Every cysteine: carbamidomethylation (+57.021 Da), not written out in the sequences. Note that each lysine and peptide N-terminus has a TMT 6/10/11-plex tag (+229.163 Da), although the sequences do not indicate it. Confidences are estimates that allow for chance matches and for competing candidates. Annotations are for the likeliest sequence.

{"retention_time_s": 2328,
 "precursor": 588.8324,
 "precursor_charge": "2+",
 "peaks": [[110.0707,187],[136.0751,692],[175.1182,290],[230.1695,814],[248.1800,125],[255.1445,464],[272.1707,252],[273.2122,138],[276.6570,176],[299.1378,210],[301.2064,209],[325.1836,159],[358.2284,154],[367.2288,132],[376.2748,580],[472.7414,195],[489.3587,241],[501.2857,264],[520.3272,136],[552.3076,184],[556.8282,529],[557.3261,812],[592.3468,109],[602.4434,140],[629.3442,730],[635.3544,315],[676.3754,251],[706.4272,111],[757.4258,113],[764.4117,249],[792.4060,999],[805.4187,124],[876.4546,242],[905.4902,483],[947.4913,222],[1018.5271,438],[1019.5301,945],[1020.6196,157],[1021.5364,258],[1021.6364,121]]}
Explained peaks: y1 (175.1182), y2 (272.1707), y5 (676.3754), y6 (805.4187), y7 (876.4546), b1 (301.2064), b3 (501.2857), b4 (629.3442), b5 (792.4060), b6 (905.4902), y2-NH3 (255.1445), a1 (273.2122), a5 (764.4117), imm Y (136.0751), cleaved tag (230.1695)
Possible sequences:
  AAEQYIPR: 0.99
PTMs: only the fixed ones
Elemental formula: C50[13C]4H86N13[15N]O15
Matched intensity: 48%
From protein: Fatty acid synthase (FASN, A0ABI7YDG3)
Residues: 2586-2593
Species: Felis catus
Neutral mass: 1175.650 Da
Residues whose order the peaks leave open: none

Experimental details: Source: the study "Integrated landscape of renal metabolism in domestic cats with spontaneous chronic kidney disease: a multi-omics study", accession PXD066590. Source species: Felis catus. Enzymatic digestion was performed using trypsin. MS used: Orbitrap Fusion Lumos.